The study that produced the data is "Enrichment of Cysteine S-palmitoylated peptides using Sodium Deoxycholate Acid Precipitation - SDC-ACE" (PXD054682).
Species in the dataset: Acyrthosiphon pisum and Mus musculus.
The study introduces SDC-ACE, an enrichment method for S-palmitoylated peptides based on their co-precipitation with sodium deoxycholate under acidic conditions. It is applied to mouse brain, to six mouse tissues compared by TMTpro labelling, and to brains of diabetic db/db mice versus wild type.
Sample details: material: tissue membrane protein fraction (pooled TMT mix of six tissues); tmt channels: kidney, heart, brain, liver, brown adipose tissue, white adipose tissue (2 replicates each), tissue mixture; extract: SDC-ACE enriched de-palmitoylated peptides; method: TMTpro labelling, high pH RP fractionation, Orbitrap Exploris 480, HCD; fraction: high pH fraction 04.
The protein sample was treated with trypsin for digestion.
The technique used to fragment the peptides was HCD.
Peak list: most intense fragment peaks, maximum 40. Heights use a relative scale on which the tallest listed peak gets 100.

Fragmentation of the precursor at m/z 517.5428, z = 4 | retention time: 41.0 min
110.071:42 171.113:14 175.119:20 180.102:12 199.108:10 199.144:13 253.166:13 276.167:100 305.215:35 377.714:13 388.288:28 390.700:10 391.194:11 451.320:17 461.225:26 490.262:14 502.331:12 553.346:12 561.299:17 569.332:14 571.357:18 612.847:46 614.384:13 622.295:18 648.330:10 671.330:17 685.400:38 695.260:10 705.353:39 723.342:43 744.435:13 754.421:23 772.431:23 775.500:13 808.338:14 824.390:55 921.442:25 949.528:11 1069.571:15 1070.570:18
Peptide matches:
1. IRLSTNSASK(tmtpro)GSAVDTR	very strong
Calculated monoisotopic mass: 2066.1405 Da
Error: +0.8 ppm
Share of listed intensity explained: 53%
Protein match: Amino acid transporter heavy chain SLC3A1 (Slc3a1, Q91WV7)
Location: 620-636
Protein's organism: Mus musculus
Measured neutral mass: 2066.142 Da
Fragment assignments:
y2	276.167
y9++	612.847
y7	705.353
b6	685.400
whole tag	305.215
b7-H2O	754.421
b7	772.431
y1	175.119
b5	571.357
y5	561.299
y4	490.262
AV internal	171.113
y8++	569.332
a7	744.435
b2-NH3	253.166
b7-H2O++	377.714
b5-H2O	553.346
y3	391.194
y6	648.330